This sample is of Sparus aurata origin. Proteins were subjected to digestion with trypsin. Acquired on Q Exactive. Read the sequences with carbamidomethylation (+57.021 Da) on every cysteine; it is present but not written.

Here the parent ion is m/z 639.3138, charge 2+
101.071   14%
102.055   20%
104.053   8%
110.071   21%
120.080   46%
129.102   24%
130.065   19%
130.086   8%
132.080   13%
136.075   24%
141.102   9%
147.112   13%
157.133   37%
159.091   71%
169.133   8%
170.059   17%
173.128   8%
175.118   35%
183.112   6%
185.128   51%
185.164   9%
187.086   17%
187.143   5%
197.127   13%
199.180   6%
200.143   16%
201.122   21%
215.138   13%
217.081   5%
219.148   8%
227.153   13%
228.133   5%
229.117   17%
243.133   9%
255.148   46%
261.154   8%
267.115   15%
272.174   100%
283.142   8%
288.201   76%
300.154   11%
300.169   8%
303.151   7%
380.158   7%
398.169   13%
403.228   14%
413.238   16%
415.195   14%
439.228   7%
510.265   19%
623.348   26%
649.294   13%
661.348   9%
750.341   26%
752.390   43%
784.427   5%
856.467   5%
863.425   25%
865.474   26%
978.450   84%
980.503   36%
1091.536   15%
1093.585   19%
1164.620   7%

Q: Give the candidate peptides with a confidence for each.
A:
1. WIDLTMDDIR [0.99]

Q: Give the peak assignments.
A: 104.05 is Imm-M | 159.09 is Imm-W | 175.12 is y(1) | 272.17 is a(2) | 288.20 is y(2) | 300.17 is b(2) | 403.23 is y(3) | 415.20 is b(3) | 510.27 is b(4)-H2O | 649.29 is y(5) | 750.34 is y(6) | 863.43 is y(7) | 978.45 is y(8) | 1091.54 is y(9)

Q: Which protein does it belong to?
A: Phosphatidylinositol transfer protein alpha isoform (PITPNA, A0A671Y4W1), residues 229 to 238.